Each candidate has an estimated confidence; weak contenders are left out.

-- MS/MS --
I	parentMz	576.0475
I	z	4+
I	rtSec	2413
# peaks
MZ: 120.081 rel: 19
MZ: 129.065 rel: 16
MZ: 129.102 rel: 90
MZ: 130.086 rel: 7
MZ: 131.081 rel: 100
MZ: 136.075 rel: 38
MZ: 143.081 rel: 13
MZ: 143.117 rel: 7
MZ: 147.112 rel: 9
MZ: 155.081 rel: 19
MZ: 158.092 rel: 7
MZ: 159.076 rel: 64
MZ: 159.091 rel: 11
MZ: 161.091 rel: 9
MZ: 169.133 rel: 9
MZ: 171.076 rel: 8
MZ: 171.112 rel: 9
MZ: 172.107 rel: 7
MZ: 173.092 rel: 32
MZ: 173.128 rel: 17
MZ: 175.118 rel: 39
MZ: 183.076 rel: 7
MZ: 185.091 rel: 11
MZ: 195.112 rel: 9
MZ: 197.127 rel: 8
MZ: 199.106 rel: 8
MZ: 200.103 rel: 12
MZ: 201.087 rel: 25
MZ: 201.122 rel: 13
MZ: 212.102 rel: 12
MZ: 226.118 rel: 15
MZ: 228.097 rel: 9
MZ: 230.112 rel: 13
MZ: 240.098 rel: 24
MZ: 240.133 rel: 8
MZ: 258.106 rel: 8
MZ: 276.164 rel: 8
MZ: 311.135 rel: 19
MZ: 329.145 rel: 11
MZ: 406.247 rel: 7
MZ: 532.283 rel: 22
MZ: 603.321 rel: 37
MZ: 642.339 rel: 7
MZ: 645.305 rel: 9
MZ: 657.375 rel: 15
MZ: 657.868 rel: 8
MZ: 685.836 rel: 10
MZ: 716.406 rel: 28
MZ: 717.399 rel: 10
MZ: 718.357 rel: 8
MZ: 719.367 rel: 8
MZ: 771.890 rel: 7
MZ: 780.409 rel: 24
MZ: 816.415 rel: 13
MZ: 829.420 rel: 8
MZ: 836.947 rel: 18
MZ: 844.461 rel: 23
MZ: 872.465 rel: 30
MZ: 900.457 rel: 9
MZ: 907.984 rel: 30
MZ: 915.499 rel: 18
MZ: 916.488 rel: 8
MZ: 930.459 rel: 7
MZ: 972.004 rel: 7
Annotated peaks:
* 175.118 = y1 +R
* 276.164 = y2 +T
* 532.283 = y4 +QQ
* 603.321 = y5 +A
* 716.406 = y6 +L
* 844.461 = y7 +Q
* 915.499 = y8 +A
* 657.375 = y11++ +RNK
* 780.409 = y13++ +MD
* 836.947 = y14++ +L
* 872.465 = y15++ +A
* 907.984 = y16++ +A
* 972.004 = y17++ +Q
* 159.076 = b2 +SA
* 230.112 = b3 +A
* 158.092 = y1-NH3
* 771.890 = y13-NH3++
* 212.102 = b3-H2O
* 131.081 = a2
* 143.081 = internal AA
* 172.107 = internal QA-CO
* 173.092 = internal AE-CO
* 183.076 = internal AE-H2O
* 200.103 = internal QA
* 201.087 = internal AE
* 240.098 = internal EQ-H2O
* 258.106 = internal EQ
* 311.135 = internal AEQ-H2O
* 329.145 = internal AEQ
Possible sequences:
1. SAAEQAALMDRNKAQLAQQTR: 0.99
Molecular formula: C93H161N33O33S
Calculated monoisotopic mass: 2300.1655 Da
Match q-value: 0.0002
Stretches of unproven order: S1-A2, M9-D10, R11-K13

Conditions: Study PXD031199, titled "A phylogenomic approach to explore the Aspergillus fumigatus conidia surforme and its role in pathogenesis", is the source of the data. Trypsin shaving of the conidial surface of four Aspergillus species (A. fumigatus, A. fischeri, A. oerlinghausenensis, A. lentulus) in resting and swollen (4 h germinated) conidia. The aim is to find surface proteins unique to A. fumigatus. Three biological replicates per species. enzyme=trypsin. Instrument used: Q Exactive HF.